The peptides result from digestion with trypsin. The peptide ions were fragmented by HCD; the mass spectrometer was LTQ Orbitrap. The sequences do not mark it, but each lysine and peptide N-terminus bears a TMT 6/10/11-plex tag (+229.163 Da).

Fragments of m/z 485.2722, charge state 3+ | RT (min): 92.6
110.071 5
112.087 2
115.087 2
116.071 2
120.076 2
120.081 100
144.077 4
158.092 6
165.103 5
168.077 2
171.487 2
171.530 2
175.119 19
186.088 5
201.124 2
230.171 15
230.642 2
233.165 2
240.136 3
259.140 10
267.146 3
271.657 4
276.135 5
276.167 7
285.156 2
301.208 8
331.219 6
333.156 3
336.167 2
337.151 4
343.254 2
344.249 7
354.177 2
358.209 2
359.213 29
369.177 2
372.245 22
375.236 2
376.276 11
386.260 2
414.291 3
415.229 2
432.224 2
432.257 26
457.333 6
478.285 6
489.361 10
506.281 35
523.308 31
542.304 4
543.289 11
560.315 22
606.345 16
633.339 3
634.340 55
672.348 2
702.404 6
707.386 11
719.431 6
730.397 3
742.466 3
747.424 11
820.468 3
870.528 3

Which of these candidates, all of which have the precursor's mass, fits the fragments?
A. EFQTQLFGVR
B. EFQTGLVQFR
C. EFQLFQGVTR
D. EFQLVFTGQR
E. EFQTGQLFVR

C; EFQLFQGVTR. Matches (b and y ions) = 7 for A, 6 for B, 11 for C, 7 for D and 6 for E.

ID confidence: 0.99
Ion assignments:
ion	m/z
imm F	120.081
b3	634.340
b2	506.281
b1	359.213
y4	432.257
y5	560.315
y1	175.119
a3	606.345
intact tag	230.171
y6	707.386
b4	747.424
y5-NH3	543.289
y2-NH3	259.140
y2	276.167
a4	719.431
y1-NH3	158.092
a1	331.219
a2	478.285
int. QG	186.088
int. FQ	276.135
y5-H2O	542.304
y5-H2O++	271.657
b4-NH3	730.397
int. FQG	333.156
y7	820.468
int. QGV	285.156
imm R-NH3	112.087
int. VT	201.124
int. FQGV	432.224
y3	375.236
y3-NH3	358.209
y4-NH3	415.229